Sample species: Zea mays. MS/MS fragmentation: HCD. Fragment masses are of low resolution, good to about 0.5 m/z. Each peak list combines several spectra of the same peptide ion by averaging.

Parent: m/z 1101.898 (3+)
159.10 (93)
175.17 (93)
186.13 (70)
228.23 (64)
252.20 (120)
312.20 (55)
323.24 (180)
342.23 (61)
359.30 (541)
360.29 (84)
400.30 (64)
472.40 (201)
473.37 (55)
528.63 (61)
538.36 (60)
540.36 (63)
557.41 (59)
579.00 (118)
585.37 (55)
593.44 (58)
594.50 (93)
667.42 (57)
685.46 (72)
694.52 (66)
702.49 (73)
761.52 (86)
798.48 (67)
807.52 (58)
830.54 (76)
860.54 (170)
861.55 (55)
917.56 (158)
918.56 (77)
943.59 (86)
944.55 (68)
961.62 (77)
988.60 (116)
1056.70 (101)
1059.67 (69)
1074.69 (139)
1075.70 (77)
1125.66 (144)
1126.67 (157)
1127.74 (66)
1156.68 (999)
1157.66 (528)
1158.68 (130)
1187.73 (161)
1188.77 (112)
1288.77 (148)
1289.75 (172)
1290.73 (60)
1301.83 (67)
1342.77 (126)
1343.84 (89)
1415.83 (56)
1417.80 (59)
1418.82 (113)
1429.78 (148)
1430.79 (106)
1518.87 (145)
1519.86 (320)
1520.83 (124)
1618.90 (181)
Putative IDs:
1) NHAPIDLVTLININQSMSWPAASQTEIPSR, probability 99%
Elemental formula: C144H231N41O46S; Theoretical neutral mass: 3302.6718 Da; Explained intensity: 66%; Backbone bonds with an ion: 19 of 29; Stretches of unproven order: N1-H2, P4-L7, I13-M17, T25-E26, P28-S29
Matched peaks:
159.10 (93) immonium W
175.17 (93) y1
186.13 (70) unknown
228.23 (64) unknown
252.20 (120) b2
312.20 (55) unknown
323.24 (180) b3
342.23 (61) y3-NH3
359.30 (541) y3
360.29 (84) y3 M+1
400.30 (64) unknown
472.40 (201) y4
473.37 (55) y4 M+1
528.63 (61) unknown
538.36 (60) unknown
540.36 (63) unknown
557.41 (59) unknown
579.00 (118) y11^2+
585.37 (55) unknown
593.44 (58) unknown
594.50 (93) b11^2+
667.42 (57) unknown
685.46 (72) y6-NH3
694.52 (66) unknown
702.49 (73) y6
761.52 (86) b7
798.48 (67) unknown
807.52 (58) unknown
830.54 (76) y7
860.54 (170) b8
861.55 (55) b8 M+1
917.56 (158) y8
918.56 (77) y8 M+1
943.59 (86) b9-H2O
944.55 (68) unknown
961.62 (77) b9
988.60 (116) y9
1056.70 (101) b10-H2O
1059.67 (69) y10
1074.69 (139) b10
1075.70 (77) b10 M+1
1125.66 (144) unknown
1126.67 (157) unknown
1127.74 (66) unknown
1156.68 (999) y11
1157.66 (528) y11 M+1
1158.68 (130) unknown
1187.73 (161) b11
1188.77 (112) b11 M+1
1288.77 (148) unknown
1289.75 (172) unknown
1290.73 (60) unknown
1301.83 (67) b12
1342.77 (126) y12
1343.84 (89) y12 M+1
1415.83 (56) unknown
1417.80 (59) unknown
1418.82 (113) unknown
1429.78 (148) y13
1430.79 (106) y13 M+1
1518.87 (145) unknown
1519.86 (320) unknown
1520.83 (124) unknown
1618.90 (181) unknown